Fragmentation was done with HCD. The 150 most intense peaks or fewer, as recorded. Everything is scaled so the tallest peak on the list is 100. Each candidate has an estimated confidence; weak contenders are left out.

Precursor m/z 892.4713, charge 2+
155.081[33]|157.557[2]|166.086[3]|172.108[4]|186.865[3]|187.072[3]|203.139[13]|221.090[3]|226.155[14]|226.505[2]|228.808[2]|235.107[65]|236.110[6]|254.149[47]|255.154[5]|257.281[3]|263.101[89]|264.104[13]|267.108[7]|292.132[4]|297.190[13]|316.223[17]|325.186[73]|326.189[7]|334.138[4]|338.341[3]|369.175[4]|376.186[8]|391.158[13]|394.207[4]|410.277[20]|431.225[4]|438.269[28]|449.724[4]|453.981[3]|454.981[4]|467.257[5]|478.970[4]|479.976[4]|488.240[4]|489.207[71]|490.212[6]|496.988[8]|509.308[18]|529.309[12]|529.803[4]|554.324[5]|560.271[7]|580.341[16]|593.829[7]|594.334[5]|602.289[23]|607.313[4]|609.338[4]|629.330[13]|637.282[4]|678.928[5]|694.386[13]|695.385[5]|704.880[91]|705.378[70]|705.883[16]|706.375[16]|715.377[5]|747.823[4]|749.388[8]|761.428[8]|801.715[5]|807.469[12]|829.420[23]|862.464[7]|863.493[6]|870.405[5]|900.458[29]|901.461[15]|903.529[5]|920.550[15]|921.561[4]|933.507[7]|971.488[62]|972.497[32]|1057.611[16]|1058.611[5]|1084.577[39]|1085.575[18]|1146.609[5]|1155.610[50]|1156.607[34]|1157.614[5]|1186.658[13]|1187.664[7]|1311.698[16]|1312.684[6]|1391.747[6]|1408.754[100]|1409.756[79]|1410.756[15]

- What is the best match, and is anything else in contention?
  #1 DFIPGVAIAANIIHEGF [0.99]

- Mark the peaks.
  155.081 internal-PG, 166.086 y1, 187.072 internal-EG, 235.107 a2, 236.110 a2 isotope, 254.149 internal-PGV, 255.154 internal-PGV isotope, 263.101 b2, 264.104 b2 isotope, 267.108 internal-HE, 325.186 internal-PGVA, 326.189 internal-PGVA isotope, 334.138 y3-H2O, 376.186 b3, 438.269 internal-PGVAI, 489.207 y4, 490.212 y4 isotope, 509.308 internal-PGVAIA, 602.289 y5, 629.330 b6, 704.880 y14^2+, 705.378 y14^2+ isotope, 705.883 y14^2+ 2nd isotope, 715.377 y6, 761.428 y15^2+, 829.420 y7, 900.458 y8, 901.461 y8 isotope, 971.488 y9, 972.497 y9 isotope, 1084.577 y10, 1085.575 y10 isotope, 1155.610 y11, 1156.607 y11 isotope, 1157.614 y11 2nd isotope, 1311.698 y13, 1408.754 y14, 1409.756 y14 isotope, 1410.756 y14 2nd isotope

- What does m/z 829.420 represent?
  m/z: 829.420 | Ion: y7 | Description: the last 7 residues (NIIHEGF), charge 1+

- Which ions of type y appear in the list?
  y1, y4, y5, y6, y7, y8, y9, y10, y11, y13, y14 and y15.